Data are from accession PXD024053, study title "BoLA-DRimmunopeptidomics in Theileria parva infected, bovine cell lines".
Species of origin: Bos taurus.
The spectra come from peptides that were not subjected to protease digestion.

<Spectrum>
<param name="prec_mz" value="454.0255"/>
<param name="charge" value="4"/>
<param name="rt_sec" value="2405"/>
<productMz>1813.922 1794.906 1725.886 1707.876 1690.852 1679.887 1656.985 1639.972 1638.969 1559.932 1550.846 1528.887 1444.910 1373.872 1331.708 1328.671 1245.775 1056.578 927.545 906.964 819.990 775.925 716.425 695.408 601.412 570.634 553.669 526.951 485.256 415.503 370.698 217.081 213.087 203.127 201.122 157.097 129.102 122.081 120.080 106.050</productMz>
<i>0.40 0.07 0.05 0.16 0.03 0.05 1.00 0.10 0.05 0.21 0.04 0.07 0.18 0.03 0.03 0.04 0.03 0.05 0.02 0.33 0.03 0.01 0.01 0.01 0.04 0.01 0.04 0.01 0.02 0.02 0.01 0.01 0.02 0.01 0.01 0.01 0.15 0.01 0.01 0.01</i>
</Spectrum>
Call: GVPDAKIRIFDLGRKK (very likely, 90%)
Modified residues: none; Elemental formula: C82H141N25O21; Calculated monoisotopic mass: 1812.0734 Da; Error: -0.3 ppm; Matched intensity: 55%; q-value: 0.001
Annotation: y5 = 601.412, y10 = 1245.775, y11 = 1373.872, y12 = 1444.910, y13 = 1559.932, y14 = 1656.985, b2 = 157.097, y14-H2O = 1638.969, y14-NH3 = 1639.972, y14-H2O^2+ = 819.990, a2 = 129.102, int(PD) = 213.087, immonium F = 120.080